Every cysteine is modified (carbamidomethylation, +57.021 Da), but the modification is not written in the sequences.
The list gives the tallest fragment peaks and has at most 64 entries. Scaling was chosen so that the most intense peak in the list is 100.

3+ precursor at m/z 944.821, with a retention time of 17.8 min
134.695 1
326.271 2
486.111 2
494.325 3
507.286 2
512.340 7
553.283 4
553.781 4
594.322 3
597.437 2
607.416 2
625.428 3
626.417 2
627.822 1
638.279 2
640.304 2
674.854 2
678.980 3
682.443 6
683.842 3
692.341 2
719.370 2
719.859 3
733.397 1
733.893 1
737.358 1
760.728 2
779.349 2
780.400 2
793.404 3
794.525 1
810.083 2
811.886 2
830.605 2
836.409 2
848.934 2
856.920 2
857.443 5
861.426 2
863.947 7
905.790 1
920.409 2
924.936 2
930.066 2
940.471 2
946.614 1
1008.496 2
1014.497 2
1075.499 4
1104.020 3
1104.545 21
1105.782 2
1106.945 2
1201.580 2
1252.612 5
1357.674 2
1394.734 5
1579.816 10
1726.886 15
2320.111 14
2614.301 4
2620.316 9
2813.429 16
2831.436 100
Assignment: VLLSVLGN[Deamidated]HQGAGFANFPSQQAASAFAK picked at isotope +1 [85%]
Modified residues: deamidation on N8; Molecular formula: C128H195N35O38; Theoretical neutral mass: 2830.4402 Da; Bond coverage: 12 of 27; Order not shown by the fragments: V1-V5, N8-G11, A12-F14, S19-Q20, Q21-A22, A23-F26, A27-K28
Fragment assignments:
* 494.325 = b5-H2O
* 512.340 = b5
* 553.283 = y11++
* 553.781 = y11++ 13C
* 594.322 = y6
* 607.416 = b6-H2O
* 625.428 = b6
* 682.443 = b7
* 683.842 = y13++
* 719.370 = y14++
* 733.397 = b15++
* 733.893 = b15++ 13C
* 793.404 = y8
* 856.920 = y17++
* 863.947 = b17++
* 940.471 = y19-H2O++
* 1008.496 = y10
* 1075.499 = y21++
* 1104.020 = y22++
* 1201.580 = y24-NH3++
* 1252.612 = y12
* 1357.674 = y27-H2O++
* 1394.734 = b14
* 1579.816 = b16
* 1726.886 = b17
* 2320.111 = y23
* 2614.301 = b26
* 2831.436 = prec

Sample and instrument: The protease used was trypsin. Instrument: timsTOF Pro (fragmentation by CID).